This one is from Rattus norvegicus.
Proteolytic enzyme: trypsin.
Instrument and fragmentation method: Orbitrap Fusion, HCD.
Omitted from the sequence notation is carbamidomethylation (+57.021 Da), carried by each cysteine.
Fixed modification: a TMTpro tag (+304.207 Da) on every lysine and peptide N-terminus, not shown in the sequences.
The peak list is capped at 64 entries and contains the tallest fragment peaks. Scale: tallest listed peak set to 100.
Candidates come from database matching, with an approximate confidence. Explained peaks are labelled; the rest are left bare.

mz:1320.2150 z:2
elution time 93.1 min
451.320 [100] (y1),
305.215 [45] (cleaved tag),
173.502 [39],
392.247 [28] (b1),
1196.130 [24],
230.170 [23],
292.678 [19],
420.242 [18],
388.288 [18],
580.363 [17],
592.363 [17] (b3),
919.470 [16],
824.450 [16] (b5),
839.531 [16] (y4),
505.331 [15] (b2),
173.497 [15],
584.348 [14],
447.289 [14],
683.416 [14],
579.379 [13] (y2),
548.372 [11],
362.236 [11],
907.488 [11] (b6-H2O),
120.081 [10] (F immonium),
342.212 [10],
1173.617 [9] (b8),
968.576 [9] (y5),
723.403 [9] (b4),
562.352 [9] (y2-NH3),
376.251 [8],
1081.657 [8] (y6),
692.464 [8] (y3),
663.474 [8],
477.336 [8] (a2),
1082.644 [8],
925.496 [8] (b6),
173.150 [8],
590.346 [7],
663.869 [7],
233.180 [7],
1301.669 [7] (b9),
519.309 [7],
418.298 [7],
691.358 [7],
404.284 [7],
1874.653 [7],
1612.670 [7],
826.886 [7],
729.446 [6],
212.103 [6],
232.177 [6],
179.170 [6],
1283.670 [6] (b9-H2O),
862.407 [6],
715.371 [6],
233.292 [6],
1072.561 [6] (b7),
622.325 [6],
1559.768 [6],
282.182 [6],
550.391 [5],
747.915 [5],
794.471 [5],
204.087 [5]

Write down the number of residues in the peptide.
Length: 17 residues.

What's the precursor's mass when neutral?
2638.415 Da, where the mass equals 2 times (m/z − 1.00728).

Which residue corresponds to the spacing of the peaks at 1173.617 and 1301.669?
Measured gap 128.052 versus residue mass 128.059: a match to glutamine (Q).

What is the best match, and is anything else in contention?
1) SISMTTFTQQEIEFLQK	confident, 99%